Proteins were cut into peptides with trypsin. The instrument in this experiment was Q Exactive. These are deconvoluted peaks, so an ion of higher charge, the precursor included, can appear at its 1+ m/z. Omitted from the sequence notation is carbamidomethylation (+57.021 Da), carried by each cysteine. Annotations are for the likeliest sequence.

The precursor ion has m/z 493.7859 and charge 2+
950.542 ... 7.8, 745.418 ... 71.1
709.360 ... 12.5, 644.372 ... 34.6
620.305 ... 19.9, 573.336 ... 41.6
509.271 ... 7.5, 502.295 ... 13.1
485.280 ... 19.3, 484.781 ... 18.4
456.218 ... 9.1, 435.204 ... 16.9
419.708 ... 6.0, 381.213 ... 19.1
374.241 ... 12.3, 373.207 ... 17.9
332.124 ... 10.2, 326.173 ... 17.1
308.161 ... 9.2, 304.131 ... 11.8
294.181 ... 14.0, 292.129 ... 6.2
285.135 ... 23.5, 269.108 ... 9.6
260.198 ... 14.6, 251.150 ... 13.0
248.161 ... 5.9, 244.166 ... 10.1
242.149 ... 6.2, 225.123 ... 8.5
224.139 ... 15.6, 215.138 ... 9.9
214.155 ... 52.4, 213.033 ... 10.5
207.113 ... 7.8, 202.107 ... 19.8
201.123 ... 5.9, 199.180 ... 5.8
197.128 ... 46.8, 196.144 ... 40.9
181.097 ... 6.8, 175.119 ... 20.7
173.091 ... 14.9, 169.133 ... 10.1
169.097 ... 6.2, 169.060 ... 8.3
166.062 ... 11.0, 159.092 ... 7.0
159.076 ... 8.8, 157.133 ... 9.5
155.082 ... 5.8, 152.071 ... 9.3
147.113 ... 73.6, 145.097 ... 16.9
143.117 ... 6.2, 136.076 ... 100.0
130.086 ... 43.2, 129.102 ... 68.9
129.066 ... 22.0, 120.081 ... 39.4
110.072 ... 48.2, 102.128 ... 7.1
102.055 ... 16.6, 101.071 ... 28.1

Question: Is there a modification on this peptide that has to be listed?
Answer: No, none.

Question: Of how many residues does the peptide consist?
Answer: Residues: 9.

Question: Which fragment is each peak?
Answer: 101.071: a1+, 129.102: y1-H2O+, 130.086: y1-NH3+, 147.113: y1+, 214.155: a2+, 224.139: b2-H2O+, 225.123: b2-NH3+, 242.149: b2+, 260.198: y2+, 326.173: b3-NH3+, 373.207: y7++, 374.241: y3+, 484.781: prec-H2O++, 485.280: b5+, 502.295: y4+, 573.336: y5+, 644.372: y6+, 709.360: b7-H2O+, 745.418: y7+

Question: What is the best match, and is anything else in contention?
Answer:
1. QITAAQNLK | almost certain

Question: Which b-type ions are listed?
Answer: b2 and b5.

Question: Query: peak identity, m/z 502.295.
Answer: For m/z 502.295, the assignment is y4+: the last 4 residues (QNLK), charge 1+.

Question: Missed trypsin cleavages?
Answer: Count: 0.